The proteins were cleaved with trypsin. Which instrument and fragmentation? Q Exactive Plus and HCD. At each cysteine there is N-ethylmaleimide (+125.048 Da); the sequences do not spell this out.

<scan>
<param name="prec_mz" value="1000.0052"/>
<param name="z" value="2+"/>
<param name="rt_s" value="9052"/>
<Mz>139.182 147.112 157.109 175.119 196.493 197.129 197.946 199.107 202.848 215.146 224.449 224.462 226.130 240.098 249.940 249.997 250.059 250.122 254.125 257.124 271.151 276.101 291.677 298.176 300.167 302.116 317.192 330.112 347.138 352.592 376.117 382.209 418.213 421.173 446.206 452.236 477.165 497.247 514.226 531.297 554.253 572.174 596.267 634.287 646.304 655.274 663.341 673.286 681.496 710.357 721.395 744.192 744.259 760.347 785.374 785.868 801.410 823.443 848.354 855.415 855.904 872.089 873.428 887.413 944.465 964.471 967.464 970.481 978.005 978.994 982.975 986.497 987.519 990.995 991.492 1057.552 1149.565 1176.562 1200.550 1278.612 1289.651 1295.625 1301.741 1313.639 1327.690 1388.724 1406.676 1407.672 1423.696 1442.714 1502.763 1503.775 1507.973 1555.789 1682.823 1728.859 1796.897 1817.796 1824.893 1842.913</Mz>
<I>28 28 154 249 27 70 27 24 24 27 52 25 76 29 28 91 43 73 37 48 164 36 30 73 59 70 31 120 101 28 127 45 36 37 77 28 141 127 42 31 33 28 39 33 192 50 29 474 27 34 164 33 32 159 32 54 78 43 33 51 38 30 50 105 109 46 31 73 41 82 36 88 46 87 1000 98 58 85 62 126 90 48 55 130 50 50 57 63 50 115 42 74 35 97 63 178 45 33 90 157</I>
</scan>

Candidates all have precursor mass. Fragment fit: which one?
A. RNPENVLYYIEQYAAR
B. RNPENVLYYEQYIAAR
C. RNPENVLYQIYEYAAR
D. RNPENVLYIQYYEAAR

Answer: B (RNPENVLYYEQYIAAR). Matches (b and y ions) = 16 for A, 20 for B, 15 for C and 15 for D.

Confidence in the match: secure, 99%
Interpreted peaks:
157.109,y1-H2O
175.119,y1
254.125,b2-NH3
271.151,b2
300.167,y3-NH3
317.192,y3
421.173,int YEQ
497.247,b4
710.357,b6
721.395,y6
785.374,b12++
785.868,b12++ isotope
823.443,b7
986.497,b8
990.995,precursor-H2O++
991.492,precursor-NH3++
1149.565,b9
1176.562,y9
1278.612,b10
1289.651,y10
1388.724,y11
1406.676,b11
1407.672,b11 isotope
1502.763,y12
1503.775,y12 isotope
1682.823,b13
1728.859,y14
1796.897,a15
1824.893,b15
1842.913,y15
Further peaks fit a co-eluting peptide: GAM(ox)AVIDGNVLAINPGEDTK/2 at m/z 1001.00, with y1 147.112, b3 276.101, b4 347.138, b5 446.206, y6 646.304, y7 760.347, y8 873.428, y9 944.465, y10 1057.552, y13 1327.690, y14 1442.714, y15 1555.789